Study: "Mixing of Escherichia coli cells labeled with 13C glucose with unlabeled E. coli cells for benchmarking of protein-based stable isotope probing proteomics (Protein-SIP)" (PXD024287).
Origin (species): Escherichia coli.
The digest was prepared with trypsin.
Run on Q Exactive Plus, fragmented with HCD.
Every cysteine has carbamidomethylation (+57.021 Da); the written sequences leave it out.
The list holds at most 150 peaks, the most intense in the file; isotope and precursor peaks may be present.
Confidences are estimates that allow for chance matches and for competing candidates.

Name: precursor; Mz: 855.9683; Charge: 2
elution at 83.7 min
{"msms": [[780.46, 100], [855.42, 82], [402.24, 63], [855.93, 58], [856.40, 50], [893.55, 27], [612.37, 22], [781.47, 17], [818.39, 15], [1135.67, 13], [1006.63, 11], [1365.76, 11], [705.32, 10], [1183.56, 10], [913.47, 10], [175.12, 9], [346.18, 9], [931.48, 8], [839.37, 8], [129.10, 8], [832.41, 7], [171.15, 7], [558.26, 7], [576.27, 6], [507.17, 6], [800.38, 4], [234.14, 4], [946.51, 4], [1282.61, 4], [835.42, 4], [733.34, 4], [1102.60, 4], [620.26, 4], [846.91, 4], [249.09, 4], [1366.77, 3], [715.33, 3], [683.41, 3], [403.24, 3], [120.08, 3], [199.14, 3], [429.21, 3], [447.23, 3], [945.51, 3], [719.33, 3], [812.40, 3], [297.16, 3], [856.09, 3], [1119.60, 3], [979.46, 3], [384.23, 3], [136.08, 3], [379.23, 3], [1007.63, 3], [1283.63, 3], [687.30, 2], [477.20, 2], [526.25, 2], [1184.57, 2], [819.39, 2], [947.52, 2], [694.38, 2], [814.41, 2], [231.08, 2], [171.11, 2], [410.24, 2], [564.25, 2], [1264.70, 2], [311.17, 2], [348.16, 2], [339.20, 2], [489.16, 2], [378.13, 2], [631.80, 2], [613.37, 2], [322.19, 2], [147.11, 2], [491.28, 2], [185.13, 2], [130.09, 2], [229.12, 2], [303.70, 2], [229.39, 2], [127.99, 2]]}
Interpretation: VVM[Oxidation]TEELLPAPIPASK
Certainty: 0.99
Elemental formula: C77H131N17O24S
Precursor error: -3.1 ppm
Intensity explained: 56%
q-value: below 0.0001
Source protein: Enterobactin synthase component B (entB, P0ADI5)
Protein positions: 200-215
Species: Escherichia coli
Neutral mass: 1709.922 Da
Ions assigned:
129.10  y1-H2O
130.09  y1-NH3
147.11  y1
171.15  a2
199.14  b2
231.08  M[Oxidation]T-H2O internal
234.14  y2
249.09  M[Oxidation]T internal
346.18  b3
348.16  VM[Oxidation]T internal
378.13  M[Oxidation]TE internal
379.23  LPAP internal
384.23  y4-H2O
402.24  y4
403.24  y4 M+1
429.21  b4-H2O
447.23  b4
477.20  VM[Oxidation]TE internal
507.17  M[Oxidation]TEE internal
558.26  b5-H2O
576.27  b5
612.37  y6
613.37  y6 M+1
683.41  y7
687.30  b6-H2O
705.32  b6
780.46  y8
781.47  y8 M+1
800.38  b7-H2O
818.39  b7
819.39  b7 M+1
893.55  y9
913.47  b8-H2O
931.48  b8
1006.63  y10
1007.63  y10 M+1
1135.67  y11
1264.70  y12
1365.76  y13